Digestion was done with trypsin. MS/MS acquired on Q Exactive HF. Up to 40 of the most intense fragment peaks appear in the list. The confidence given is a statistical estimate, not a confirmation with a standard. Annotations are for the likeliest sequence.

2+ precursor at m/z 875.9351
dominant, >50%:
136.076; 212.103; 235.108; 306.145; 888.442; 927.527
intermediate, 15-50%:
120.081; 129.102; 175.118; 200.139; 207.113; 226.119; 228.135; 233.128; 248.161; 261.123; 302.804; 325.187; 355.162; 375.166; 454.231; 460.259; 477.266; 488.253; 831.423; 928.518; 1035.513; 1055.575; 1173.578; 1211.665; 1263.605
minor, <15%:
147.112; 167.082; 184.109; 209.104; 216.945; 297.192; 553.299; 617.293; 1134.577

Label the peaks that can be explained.
147.112,y1
248.161,y2
477.266,y4
831.423,y7
888.442,y8
1035.513,y9
1134.577,y10
261.123,b2
375.166,b3
488.253,b4
617.293,b5
129.102,y1-18
233.128,a2
460.259,a4
325.187,internal-PNI
355.162,internal-PQE
454.231,internal-PNIE
553.299,internal-PNIEV
120.081,immonium F
136.076,immonium Y

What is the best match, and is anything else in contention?
1) YPNIEVFGPQETQTK [near certain, 99%]

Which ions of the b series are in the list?
b2, b3, b4 and b5.

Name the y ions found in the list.
y1, y2, y4, y7, y8, y9 and y10.

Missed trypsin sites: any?
It has none.